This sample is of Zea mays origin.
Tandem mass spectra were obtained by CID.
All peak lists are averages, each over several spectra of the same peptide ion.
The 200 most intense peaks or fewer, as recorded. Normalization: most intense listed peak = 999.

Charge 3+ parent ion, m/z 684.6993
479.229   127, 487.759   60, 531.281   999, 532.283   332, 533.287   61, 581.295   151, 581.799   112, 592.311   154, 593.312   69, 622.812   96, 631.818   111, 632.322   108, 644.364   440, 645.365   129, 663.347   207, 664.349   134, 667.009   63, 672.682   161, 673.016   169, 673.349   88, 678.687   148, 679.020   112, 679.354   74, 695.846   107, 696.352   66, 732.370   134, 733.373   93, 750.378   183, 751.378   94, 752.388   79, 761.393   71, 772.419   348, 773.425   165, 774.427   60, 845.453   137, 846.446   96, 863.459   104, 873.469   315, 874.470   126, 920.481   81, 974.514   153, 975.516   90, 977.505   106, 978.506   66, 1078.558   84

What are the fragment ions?
531.281 [y(5)] | 644.364 [y(6) +L] | 772.419 [y(7) +Q] | 873.469 [y(8) +T] | 974.514 [y(9) +T] | 487.759 [y(9)++] | 479.229 [b(4)] | 592.311 [b(5) +L] | 663.347 [b(6) +A] | 750.378 [b(7) +S] | 863.459 [b(8) +L] | 920.481 [b(9) +G] | 977.505 [b(10) +G] | 761.393 [b(15)++] | 732.370 [b(7)-H2O] | 581.295 [b(12)-H2O++] | 631.818 [b(13)-H2O++] | 695.846 [b(14)-H2O++] | 678.687 [p-H2O+++] | 532.283 [y(5) isotope] | 533.287 [y(5) 2nd isotope] | 581.799 [b(12)-H2O++ isotope] | 593.312 [b(5) isotope] | 632.322 [b(13)-H2O++ isotope] | 645.365 [y(6) isotope] | 664.349 [b(6) isotope] | 679.020 [p-H2O+++ isotope] | 679.354 [p-H2O+++ 2nd isotope] | 696.352 [b(14)-H2O++ isotope] | 733.373 [b(7)-H2O isotope] | 751.378 [b(7) isotope] | 752.388 [b(7) 2nd isotope] | 773.425 [y(7) isotope] | 774.427 [y(7) 2nd isotope] | 874.470 [y(8) isotope] | 975.516 [y(9) isotope] | 978.506 [b(10) isotope]

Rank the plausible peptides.
NHNLLASLGGTTTQLPATSR
Confidence in the match: 99%

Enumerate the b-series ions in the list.
b4, b5, b6, b7, b8, b9, b10 and b15.

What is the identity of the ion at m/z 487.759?
Ion: y(9)++. m/z: 487.759. Corresponds to the last 9 residues (TTQLPATSR), charge 2+.